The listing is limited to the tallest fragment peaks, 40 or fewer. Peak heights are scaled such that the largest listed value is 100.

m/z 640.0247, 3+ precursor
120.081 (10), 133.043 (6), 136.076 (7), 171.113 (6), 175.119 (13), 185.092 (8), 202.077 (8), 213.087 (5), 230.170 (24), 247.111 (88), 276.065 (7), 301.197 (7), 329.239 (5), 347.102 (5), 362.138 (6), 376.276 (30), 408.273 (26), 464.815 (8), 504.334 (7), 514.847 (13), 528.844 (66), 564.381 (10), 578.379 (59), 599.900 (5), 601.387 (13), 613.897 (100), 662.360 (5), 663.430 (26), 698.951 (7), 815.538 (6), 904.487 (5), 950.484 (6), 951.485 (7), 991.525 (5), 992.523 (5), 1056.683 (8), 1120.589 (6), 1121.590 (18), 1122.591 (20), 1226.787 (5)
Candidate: (tmt)-K(tmt)LDLQVAVAC(cam)DPM (0.99)
Chemical formula: C78[13C]8H146N18[15N]2O24S2
Protein: glycine dehydrogenase (aminomethyl-transferring) (gcvP, A0A411DL98)
Residues: 234-246
Neutral mass: 1917.052 Da
Order not fixed by the main ion series: K1-D3, P12-M13
Peak assignments: 133.043 -> imm. C(cam), 171.113 -> VA internal, 185.092 -> DP-CO internal, 213.087 -> DP internal, 230.170 -> whole tag, 247.111 -> y_2+, 276.065 -> C(cam)D internal, 347.102 -> AC(cam)D internal, 362.138 -> y_3+, 408.273 -> b_3++, 464.815 -> b_4++, 528.844 -> b_5++, 578.379 -> b_6++, 613.897 -> b_7++, 663.430 -> b_8++, 698.951 -> b_9++, 815.538 -> b_3+, 1056.683 -> b_5+, 1226.787 -> b_7+

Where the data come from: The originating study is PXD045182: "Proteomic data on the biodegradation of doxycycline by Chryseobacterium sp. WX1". The sample comes from Chryseobacterium sp. P567. Sample details: strain: WX1; material: cells; time: 24 h; medium: doxycycline degradation medium. Protein cleavage by trypsin. Instrument and fragmentation method: Orbitrap Exploris 480, HCD.